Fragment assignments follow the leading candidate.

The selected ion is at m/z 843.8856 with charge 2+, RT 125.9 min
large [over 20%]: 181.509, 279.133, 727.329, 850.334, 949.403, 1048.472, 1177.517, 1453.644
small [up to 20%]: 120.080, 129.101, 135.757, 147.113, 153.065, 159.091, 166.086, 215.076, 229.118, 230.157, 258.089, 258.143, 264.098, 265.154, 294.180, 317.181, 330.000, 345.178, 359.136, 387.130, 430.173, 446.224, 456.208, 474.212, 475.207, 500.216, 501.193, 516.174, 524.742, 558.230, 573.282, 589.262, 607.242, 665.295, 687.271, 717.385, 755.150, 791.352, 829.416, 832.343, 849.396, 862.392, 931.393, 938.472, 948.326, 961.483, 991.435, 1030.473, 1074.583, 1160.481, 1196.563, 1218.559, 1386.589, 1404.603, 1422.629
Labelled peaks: 166.086 [y1]; 265.154 [y2]; 359.136 [b3]; 430.173 [b4]; 558.230 [b6]; 687.271 [b7]; 850.334 [b8]; 949.403 [b9]; 1048.472 [b10]; 1177.517 [b11]; 931.393 [b9-H2O]; 1404.603 [b14-H2O]; 258.143 [TGV internal]; 345.178 [STGV internal]; 120.080 [immonium F]; 159.091 [immonium W]
Assignment: WGDAGAEYVVESTGVF (firm)
Modifications: none
Chemical formula: C77H107N17O26
Calculated mass: 1685.7573 Da
Species: Homo sapiens
Precursor neutral mass: 1685.757 Da

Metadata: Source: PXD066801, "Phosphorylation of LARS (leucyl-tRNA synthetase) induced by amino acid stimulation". Organism of origin: Homo sapiens. The sample: strain: HEK293T; material: cells; genotype: overexpression of FLAG-tagged LARS; extract: anti-FLAG affinity purification, in-gel digest of LARS band. The digest was prepared with trypsin. Data acquired on Orbitrap Eclipse.